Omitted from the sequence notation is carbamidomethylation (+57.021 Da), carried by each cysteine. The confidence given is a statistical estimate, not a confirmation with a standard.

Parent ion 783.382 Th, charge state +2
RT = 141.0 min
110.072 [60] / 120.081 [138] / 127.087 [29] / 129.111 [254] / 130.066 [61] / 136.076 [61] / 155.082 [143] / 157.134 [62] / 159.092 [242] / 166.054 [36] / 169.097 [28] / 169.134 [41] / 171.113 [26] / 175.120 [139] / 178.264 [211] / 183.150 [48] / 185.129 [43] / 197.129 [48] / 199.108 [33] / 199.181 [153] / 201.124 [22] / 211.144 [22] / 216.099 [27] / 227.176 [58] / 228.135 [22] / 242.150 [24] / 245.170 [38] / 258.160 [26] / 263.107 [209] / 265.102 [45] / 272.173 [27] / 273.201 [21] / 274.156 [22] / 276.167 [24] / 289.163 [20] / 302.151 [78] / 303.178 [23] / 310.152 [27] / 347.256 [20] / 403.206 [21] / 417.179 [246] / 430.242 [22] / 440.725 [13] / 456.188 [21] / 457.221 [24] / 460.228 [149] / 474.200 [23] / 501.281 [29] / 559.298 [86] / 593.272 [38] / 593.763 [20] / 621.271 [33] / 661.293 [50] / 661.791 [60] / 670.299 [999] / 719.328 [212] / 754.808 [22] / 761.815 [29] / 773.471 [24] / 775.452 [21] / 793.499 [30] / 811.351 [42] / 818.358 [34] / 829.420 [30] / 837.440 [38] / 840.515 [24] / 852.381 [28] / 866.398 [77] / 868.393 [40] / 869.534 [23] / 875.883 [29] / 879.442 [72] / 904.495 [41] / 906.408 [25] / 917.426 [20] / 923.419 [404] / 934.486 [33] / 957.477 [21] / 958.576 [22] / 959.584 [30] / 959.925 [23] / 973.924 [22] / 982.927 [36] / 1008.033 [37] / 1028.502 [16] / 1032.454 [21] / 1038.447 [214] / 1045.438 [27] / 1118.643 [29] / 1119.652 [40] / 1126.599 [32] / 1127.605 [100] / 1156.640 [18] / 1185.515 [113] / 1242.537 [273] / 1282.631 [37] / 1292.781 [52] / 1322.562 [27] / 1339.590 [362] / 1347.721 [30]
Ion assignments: 175.120 [y1 +R], 289.163 [y2 +N], 403.206 [y3 +N], 460.228 [y4 +G], 559.298 [y5 +V], 719.328 [y6 +C], 866.398 [y7 +F], 923.419 [y8 +G], 1038.447 [y9 +D], 1185.515 [y10 +F], 1242.537 [y11 +G], 1339.590 [y12 +P], 670.299 [y12^2], 227.176 [b2 +II], 1322.562 [y12-17], 661.293 [y12-18^2], 661.791 [y12-17^2], 829.420 [b8-18], 199.181 [a2], 127.087 [int PG-28], 155.082 [int PG], 183.150 [int IP-28], 211.144 [int IP], 302.151 [int PGF], 417.179 [int PGFD], 474.200 [int PGFDG], 621.271 [int PGFDGF], 120.081 [Imm-F]
Best hit: IIPGFDGFCVGNNR
ID confidence: 0.99
Monoisotopic mass: 1564.7456 Da | Backbone bonds with an ion: 12 of 13 | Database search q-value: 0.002 | Residues whose order the peaks leave open: none

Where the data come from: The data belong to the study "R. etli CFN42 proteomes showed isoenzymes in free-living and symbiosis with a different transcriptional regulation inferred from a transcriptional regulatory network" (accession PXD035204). The sample was sourced from Rhizobium etli CFN 42. Recorded for this sample: strain: CFN42; material: bacteroids from root nodules; setting: symbiosis with Phaseolus vulgaris; time: 18 days post-inoculation. The digestion used trypsin. Fragmentation by HCD; spectra measured on LTQ.